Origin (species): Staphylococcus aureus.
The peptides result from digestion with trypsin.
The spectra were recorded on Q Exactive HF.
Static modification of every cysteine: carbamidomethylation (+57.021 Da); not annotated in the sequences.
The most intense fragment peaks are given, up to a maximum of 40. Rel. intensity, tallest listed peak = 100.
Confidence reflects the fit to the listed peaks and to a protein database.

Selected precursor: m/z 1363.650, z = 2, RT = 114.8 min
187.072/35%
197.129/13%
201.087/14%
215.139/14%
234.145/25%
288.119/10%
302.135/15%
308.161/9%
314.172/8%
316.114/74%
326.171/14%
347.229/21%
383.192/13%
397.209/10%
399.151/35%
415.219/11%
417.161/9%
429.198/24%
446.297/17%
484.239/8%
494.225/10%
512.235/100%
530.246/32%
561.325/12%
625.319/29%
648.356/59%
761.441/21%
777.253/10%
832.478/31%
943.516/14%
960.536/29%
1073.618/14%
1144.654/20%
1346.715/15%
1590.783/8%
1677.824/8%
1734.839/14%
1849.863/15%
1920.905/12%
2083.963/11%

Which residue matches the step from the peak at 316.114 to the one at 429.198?
Gap: 113.084 | Match: leucine or isoleucine (L/I) | Residue mass: 113.084

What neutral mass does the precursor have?
It comes to 2725.285 Da, via (m/z − 1.00728) × 2.

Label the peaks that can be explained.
[(234.15, "y2"), (347.23, "y3"), (446.30, "y4"), (561.33, "y5"), (648.36, "y6"), (761.44, "y7"), (832.48, "y8"), (960.54, "y9"), (1073.62, "y10"), (1144.65, "y11"), (1346.72, "y13"), (1590.78, "y15"), (1677.82, "y16"), (1734.84, "y17"), (1849.86, "y18"), (1920.91, "y19"), (2083.96, "y20"), (187.07, "b2"), (316.11, "b3"), (429.20, "b4"), (530.25, "b5"), (943.52, "y9-NH3"), (512.24, "b5-H2O"), (625.32, "b6-H2O"), (288.12, "a3"), (197.13, "int(IT-H2O)"), (201.09, "int(AE)"), (215.14, "int(IT)"), (302.14, "int(SDV)"), (314.17, "int(AEI)"), (415.22, "int(AEIT)")]

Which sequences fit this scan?
DAEITIYADGSDESDAIQAISDVLSK, 99%

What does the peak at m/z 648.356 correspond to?
The peak at m/z 648.356 comes from y6, that is, the last 6 residues (SDVLSK), charge 1+.

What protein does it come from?
Phosphocarrier protein HPr (ptsH, P0A0E3), residues 58 to 83 (shared; other genes: 1).

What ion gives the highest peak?
m/z 512.235 is identified as b5-H2O, representing the first 5 residues (DAEIT), charge 1+ after loss of water.

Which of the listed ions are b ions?
b2, b3, b4 and b5.